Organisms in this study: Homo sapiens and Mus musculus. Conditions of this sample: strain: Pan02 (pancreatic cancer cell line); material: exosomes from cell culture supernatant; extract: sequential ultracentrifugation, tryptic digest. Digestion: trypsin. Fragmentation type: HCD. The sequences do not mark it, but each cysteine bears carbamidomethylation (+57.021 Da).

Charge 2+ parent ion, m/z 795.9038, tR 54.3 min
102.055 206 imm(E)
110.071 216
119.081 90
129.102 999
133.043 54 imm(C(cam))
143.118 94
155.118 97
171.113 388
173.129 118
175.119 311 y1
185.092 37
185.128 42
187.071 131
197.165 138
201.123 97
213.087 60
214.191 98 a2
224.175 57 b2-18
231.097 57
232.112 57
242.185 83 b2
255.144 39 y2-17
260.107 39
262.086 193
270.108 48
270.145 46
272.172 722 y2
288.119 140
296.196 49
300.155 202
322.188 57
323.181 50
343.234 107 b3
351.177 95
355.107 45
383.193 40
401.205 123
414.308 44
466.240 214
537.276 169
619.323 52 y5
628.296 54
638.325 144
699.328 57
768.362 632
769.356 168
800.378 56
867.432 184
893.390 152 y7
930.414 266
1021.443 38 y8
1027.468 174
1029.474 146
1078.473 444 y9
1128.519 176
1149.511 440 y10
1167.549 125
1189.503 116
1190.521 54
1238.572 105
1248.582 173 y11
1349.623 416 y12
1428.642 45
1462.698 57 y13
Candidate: KITVAGQNCAFEPR (confidence 99%)
Modifications: only the fixed ones; Calculated monoisotopic mass: 1589.7984 Da; Error: -3.4 ppm; Explained intensity: 34%; Backbone bonds with an ion: 10 of 13; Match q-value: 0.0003; Protein match: Plexin-B2 (Plxnb2, B2RXS4); Species: Mus musculus; Measured neutral mass: 1589.793 Da; Order taken from the database: N8-C9, A10-E12